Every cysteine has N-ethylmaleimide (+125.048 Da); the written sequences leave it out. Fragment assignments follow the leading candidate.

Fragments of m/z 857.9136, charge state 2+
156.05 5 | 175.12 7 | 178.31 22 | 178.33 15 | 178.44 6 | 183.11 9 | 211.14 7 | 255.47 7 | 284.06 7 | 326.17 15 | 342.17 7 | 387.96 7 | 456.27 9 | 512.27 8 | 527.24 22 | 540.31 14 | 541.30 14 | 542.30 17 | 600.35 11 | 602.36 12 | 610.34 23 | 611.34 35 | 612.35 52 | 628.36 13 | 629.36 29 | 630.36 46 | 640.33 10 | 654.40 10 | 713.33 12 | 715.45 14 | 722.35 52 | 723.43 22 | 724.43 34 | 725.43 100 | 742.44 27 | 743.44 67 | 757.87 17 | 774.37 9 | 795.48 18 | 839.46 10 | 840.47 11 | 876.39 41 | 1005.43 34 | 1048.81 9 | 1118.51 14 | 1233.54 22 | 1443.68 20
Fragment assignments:
175.12 → y1
183.11 → b2-H2O
326.17 → internal PLD
713.33 → y13-H2O++
722.35 → y13++
757.87 → y14++
839.46 → b8
876.39 → y8
1005.43 → y9
1118.51 → y10
1233.54 → y11
1443.68 → y13
Top candidate: ISAPLDLEGGENNTER, 90%
Theoretical neutral mass: 1713.8170 Da; Intensity explained: 26%; Protein: Glutathione S-transferase, C-terminal-like protein (FGENESH: predicted gene_7.307, A0A0K3CLG9); Location: 86-101; Order not shown by the fragments: I1-S2, P4-L5, G9-E15

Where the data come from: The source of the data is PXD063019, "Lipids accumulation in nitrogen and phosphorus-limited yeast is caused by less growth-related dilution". The study's record names Yarrowia lipolytica and Rhodotorula toruloides. Recorded for this sample: strain: IFO0880; material: cells; method: label-free data-dependent acquisition, Orbitrap Fusion Lumos. Proteins were subjected to digestion with trypsin. The method of fragmentation was HCD.